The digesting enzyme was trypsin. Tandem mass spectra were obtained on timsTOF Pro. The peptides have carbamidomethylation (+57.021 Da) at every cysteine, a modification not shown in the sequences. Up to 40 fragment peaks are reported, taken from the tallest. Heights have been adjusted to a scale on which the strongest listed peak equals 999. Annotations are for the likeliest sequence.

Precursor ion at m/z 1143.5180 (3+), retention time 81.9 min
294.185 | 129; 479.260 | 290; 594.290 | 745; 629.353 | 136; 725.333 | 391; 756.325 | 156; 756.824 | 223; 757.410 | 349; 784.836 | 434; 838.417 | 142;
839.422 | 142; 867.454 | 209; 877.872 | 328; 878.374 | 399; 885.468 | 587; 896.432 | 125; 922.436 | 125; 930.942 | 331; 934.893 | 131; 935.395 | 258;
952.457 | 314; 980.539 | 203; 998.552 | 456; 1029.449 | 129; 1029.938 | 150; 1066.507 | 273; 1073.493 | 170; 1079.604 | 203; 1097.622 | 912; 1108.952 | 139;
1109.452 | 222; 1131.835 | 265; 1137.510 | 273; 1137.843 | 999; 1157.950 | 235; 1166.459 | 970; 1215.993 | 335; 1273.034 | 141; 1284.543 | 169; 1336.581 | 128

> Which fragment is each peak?
294.185 y2+ +FK; 479.260 y4+ +NA; 594.290 y5+ +D; 725.333 y6+ +M; 838.417 y7+ +L; 952.457 y9+ +GG; 1066.507 y10+ +N; 756.325 y14++; 784.836 y15++ +G; 877.872 y16++ +W; 934.893 y17++ +N; 1108.952 y20++ +CST; 1166.459 y21++ +D; 1215.993 y22++ +V; 1336.581 y24++ +QL; 629.353 b6+; 757.410 b7+ +Q; 885.468 b8+ +Q; 998.552 b9+ +L; 1097.622 b10+ +V; 1157.950 y21-NH3++; 867.454 b8-H2O+; 980.539 b9-H2O+; 1079.604 b10-H2O+; 1137.510 parent-H2O+++; 1137.843 parent-NH3+++; 756.824 y14++ isotope; 839.422 y7+ isotope; 878.374 y16++ isotope; 935.395 y17++ isotope; 1109.452 y20++ isotope

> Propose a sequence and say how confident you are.
LVSLSEQQLVDCSTNWGNNGCNGGLMDNAFK
Confidence: 99%

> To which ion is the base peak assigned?
That's parent-NH3+++ at m/z 1137.843, in other words the whole peptide after loss of ammonia.

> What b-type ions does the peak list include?
b6, b7, b8, b9 and b10.

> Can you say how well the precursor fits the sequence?
The calculated m/z equals 1143.5150; accordingly, the error equals +2.6 ppm.